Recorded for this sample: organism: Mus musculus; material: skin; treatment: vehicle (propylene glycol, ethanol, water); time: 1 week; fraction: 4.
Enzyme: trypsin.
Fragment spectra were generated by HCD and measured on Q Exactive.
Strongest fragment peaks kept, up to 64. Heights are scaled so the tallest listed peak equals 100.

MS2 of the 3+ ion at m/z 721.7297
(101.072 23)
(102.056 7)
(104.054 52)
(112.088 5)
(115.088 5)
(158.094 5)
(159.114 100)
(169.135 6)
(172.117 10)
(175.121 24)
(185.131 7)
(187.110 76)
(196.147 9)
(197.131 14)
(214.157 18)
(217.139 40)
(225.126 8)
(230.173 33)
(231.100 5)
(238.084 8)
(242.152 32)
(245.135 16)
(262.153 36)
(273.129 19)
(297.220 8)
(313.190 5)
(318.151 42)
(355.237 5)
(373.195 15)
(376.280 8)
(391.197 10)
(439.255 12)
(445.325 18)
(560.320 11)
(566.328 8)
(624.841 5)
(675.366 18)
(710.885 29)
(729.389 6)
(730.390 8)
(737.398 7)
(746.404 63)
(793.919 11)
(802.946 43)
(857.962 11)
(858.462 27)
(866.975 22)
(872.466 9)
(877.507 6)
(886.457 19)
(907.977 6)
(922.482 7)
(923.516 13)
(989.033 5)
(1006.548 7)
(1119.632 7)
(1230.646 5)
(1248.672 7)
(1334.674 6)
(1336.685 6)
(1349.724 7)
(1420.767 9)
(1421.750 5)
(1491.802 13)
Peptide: SVMLQIAATELEK(tmt)EESR, probability 99%
Mods: a TMT 6/10/11-plex tag on K13 | Monoisotopic mass: 2162.1456 Da | Bond coverage: 14 of 16 | From protein: Troponin I, fast skeletal muscle (Tnni2, P13412) | Location: 20-36 | Observed mass: 2162.167 Da | Order not fixed by the main ion series: S1-V2, K13-E14
Peak labels:
- 159.114: a2
- 187.110: b2
- 746.404: y11^2+
- 104.054: imm M
- 802.946: y12^2+
- 318.151: b3
- 217.139: int ML-28
- 262.153: y2
- 230.173: cleaved tag
- 242.152: int LQ
- 710.885: y10^2+
- 858.462: y13-17^2+
- 175.121: y1
- 101.072: imm Q
- 866.975: y13^2+
- 214.157: int LQ-28
- 675.366: y9^2+
- 245.135: int ML
- 373.195: int MLQ
- 1491.802: y11
- 923.516: y14^2+
- 439.255: y5^2+
- 560.320: y7^2+
- 391.197: y3
- 1420.767: y10
- 102.056: imm E
- 1349.724: y9
- 1248.672: y8
- 737.398: y11-18^2+
- 185.131: int IA
- 1119.632: y7
- 1006.548: y6
- 877.507: y5
- 989.033: y15^2+
- 158.094: y1-17
- 112.088: imm R-17
- 624.841: y8^2+
- 231.100: int TE
- 313.190: int QIA
- 355.237: int LQI